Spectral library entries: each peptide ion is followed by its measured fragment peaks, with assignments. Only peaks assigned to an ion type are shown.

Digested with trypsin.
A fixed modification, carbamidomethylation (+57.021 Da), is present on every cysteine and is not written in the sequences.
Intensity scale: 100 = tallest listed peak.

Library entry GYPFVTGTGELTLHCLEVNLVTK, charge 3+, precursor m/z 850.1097
120.081 17 immonium F
129.102 13 y1-H2O
130.086 10 y1-NH3
136.076 21 immonium Y
147.113 14 y1
193.097 35 a2
200.139 6 NL-CO internal
201.123 10 VT internal
217.133 93 PF-CO internal
221.092 5 b2
228.134 5 NL internal
245.128 100 PF internal
248.160 32 y2
318.145 11 b3
344.197 46 PFV internal
347.228 17 y3
445.244 11 PFVT internal
574.354 21 y5
606.823 12 y10 2+
673.422 12 y6
713.890 5 y12 2+
776.747 6 y21 3+
802.465 13 y7
863.462 13 y15 2+
913.987 6 y16 2+
915.548 5 y8
942.499 38 y17 2+
984.013 16 y18-H2O 2+
993.022 84 y18 2+
1033.550 6 y19-H2O 2+
1042.557 44 y19 2+
1075.584 21 y9
1116.089 24 y20 2+
1212.642 23 y10
1325.720 12 y11
1426.770 5 y12
Probability: 99%

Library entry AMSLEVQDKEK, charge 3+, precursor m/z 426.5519
102.055 3 immonium E
104.053 10 immonium M
129.102 14 y1-H2O
130.086 5 y1-NH3
147.113 8 y1
173.128 100 SL-CO internal
175.090 57 a2
183.113 9 SL-H2O internal
191.084 3 MS-CO internal
201.123 40 SL internal
203.085 12 b2
215.139 7 LE-CO internal
219.079 3 MS internal
228.134 1 VQ internal
243.134 7 LE internal
244.092 3 QD internal
244.128 4 DK internal
258.144 6 y2-H2O
276.156 6 y2
290.117 3 b3
330.165 16 SLE internal
343.160 3 VQD internal
355.160 4 DKE-H2O internal
372.187 3 QDK internal
373.170 2 DKE internal
373.705 4 y6 2+
404.250 14 y3
429.220 12 y7-H2O 2+
438.227 5 y7 2+
494.769 5 y8 2+
501.228 4 QDKE internal
501.266 2 y4-H2O
519.276 16 y4
538.283 10 y9 2+
603.803 2 y10 2+
629.323 7 y5-H2O
630.308 10 y5-NH3
647.335 18 y5
746.403 29 y6
857.433 13 y7-H2O
875.445 38 y7
988.528 4 y8
Probability: 99%

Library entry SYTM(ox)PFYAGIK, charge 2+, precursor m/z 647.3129
129.102 5 y1-H2O
130.086 5 y1-NH3
136.075 9 immonium Y
147.112 8 y1
217.133 3 PF-CO internal
223.107 66 a2
231.079 8 TM(ox)-H2O internal
245.127 5 PF internal
249.090 12 TM(ox) internal
251.102 19 b2
317.217 9 y3
334.139 23 b3-H2O
352.149 10 b3
388.254 12 y4
398.223 5 y7 2+
408.190 7 PFY internal
439.741 5 y8-CH4SO 2+
471.741 2 y8 2+
479.227 4 PFYA internal
481.174 5 b4-H2O
536.249 12 PFYAG internal
551.317 14 y5
615.313 8 parent-CH4SO 2+
638.306 1 parent-H2O 2+
649.333 8 PFYAGI internal
698.385 8 y6
795.438 100 y7
942.473 7 y8
979.522 12 y9-CH4SO
1043.519 9 y9
Probability: 99%